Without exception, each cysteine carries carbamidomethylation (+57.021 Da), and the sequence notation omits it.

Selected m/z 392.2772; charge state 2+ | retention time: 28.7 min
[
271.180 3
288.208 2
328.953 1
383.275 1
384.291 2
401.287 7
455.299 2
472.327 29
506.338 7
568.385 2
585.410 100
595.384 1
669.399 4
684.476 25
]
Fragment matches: {"y2 +LR": 288.208, "y3 +L": 401.287, "y4 +A": 472.327, "y5 +I": 585.410, "y6 +V": 684.476, "y2-17": 271.180, "y4-17": 455.299, "y5-17": 568.385, "prec-18(2+)": 383.275}
Putative IDs:
* VVIALLR | 98%
Modifications: none
Chemical formula: C37H70N10O8
Precursor mass error: +2.6 ppm
Bonds covered: 5 of 6
Measured neutral mass: 782.540 Da

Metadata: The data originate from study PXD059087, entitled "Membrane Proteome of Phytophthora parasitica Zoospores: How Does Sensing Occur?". Organism(s): Phytophthora nicotianae. Experimental condition: material: zoospore flagella membrane fraction; time: zoospore stage; medium: V8 liquid medium, then 2% water agar for 7 days, zoospores released in water; extract: membrane-enriched (Mem-PER), SDS-PAGE gel band in-gel tryptic digest. Digestion was done with trypsin. What were the spectra measured on? timsTOF Pro.